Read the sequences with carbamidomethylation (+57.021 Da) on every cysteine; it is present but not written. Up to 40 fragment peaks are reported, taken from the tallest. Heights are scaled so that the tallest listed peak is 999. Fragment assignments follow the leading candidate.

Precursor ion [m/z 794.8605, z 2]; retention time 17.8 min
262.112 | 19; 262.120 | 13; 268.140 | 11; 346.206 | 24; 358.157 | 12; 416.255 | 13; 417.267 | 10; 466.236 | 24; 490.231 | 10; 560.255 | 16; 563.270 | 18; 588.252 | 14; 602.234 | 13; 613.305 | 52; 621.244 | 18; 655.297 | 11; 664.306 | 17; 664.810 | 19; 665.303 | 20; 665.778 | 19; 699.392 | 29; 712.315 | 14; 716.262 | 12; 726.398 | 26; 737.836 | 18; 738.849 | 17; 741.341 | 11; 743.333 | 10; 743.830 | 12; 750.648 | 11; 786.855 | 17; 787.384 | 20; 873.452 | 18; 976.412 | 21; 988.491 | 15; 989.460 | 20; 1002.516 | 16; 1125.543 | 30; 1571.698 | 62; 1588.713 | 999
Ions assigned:
  466.236 y3 +YQR
  613.305 y4 +F
  726.398 y5 +I
  873.452 y6 +F
  988.491 y7 +D
  1125.543 y8 +H
  563.270 y8++
  664.306 y10++ +SD
  737.836 y11++ +F
  262.120 b2 +NF
  716.262 b6
  976.412 b8 +FI
  655.297 y10-H2O++
  1588.713 prec
  664.810 y10++ isotope
Match: NFSDHDFIFYQR
Reliability: confident
Also possible: none found
Chemical formula: C74H97N19O21 | Monoisotopic mass: 1587.7106 Da | Error: -2.6 ppm | Share of listed intensity explained: 75% | Protein: Intermembrane lipid transfer protein VPS13 (VPS13, Q07878) | Location: 2428-2439

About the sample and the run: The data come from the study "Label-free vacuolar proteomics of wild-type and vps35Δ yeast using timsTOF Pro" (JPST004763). The origin of the sample is Saccharomyces cerevisiae. The sample: strain: BY4741; material: isolated vacuoles; genotype: vps35 deletion; time: stationary phase. The protease here was trypsin. The mass spectrometer used for acquisition was timsTOF Pro.